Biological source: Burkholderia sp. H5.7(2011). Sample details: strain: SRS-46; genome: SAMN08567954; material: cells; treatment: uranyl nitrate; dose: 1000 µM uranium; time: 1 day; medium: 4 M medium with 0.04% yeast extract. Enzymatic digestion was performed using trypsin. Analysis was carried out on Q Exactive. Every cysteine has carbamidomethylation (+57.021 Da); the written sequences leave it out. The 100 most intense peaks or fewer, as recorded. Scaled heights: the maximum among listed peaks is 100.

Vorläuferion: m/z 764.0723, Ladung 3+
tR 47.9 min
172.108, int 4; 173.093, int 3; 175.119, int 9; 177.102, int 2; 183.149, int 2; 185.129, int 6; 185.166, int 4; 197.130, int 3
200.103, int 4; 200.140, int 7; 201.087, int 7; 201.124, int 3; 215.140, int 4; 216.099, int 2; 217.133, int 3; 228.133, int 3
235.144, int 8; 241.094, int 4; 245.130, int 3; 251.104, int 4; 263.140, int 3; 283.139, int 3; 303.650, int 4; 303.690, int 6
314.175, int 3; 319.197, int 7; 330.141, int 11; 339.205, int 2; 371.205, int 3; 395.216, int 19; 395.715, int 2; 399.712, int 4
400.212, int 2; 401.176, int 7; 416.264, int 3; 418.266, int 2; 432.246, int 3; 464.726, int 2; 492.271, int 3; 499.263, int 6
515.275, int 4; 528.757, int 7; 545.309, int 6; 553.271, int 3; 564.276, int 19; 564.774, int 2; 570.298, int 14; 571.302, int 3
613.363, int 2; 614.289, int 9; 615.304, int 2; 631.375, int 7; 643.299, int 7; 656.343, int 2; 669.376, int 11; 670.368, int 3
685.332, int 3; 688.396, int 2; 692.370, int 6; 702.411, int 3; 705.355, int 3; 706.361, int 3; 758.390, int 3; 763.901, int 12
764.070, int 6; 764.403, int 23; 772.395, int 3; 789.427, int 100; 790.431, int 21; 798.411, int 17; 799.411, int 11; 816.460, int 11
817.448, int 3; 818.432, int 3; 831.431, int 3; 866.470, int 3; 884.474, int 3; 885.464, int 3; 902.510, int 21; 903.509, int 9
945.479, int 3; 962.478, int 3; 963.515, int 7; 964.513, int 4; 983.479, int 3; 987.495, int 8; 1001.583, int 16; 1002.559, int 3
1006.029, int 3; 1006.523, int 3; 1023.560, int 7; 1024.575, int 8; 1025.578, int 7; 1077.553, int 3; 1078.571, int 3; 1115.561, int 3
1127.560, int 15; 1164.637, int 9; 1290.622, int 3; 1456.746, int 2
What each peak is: 175.12 = y1; 416.26 = y3; 545.31 = y4; 692.37 = y5; 789.43 = y6; 395.22 = y6++; 902.51 = y7; 1001.58 = y8; 1164.64 = y9; 772.40 = y6-NH3; 758.39 = precursor-NH3+++; 764.07 = precursor+++; 395.72 = y6++ 13C; 790.43 = y6 13C; 903.51 = y7 13C
Peptide candidates:
- [+42.0106]-TNAANVAKDQAYVIPFEQLR (0.45)
- TNAANVAK[+42.0106]DQAYVIPFEQLR (0.45)
Precursor neutral mass: 2289.195 Da